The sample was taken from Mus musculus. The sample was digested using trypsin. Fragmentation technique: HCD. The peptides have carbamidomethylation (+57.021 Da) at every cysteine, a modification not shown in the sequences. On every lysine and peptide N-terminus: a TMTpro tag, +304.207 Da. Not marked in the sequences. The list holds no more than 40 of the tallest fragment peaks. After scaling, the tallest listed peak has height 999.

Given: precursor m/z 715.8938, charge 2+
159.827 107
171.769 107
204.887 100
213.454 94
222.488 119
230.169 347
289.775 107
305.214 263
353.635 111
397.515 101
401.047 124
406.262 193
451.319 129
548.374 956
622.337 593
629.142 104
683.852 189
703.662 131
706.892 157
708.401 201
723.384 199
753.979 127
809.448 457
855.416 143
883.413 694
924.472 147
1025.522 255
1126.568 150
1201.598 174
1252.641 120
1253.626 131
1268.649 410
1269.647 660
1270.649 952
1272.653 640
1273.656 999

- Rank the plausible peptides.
  TTDTCPK (very high, 99%)

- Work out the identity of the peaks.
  {"548.374": "y_2", "883.413": "b_5", "622.337": "b_3", "809.448": "y_4", "305.214": "whole tag", "1025.522": "y_6", "708.401": "y_3", "723.384": "b_4", "406.262": "b_1", "706.892": "precursor-H2O++", "924.472": "y_5", "855.416": "a_5", "451.319": "y_1"}

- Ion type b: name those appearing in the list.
  b1, b3, b4 and b5.

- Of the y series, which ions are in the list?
  y1, y2, y3, y4, y5 and y6.

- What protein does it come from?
  Protein piccolo (Pclo, Q9QYX7), residues 2459 to 2465.

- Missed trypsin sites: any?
  Missed sites: 0.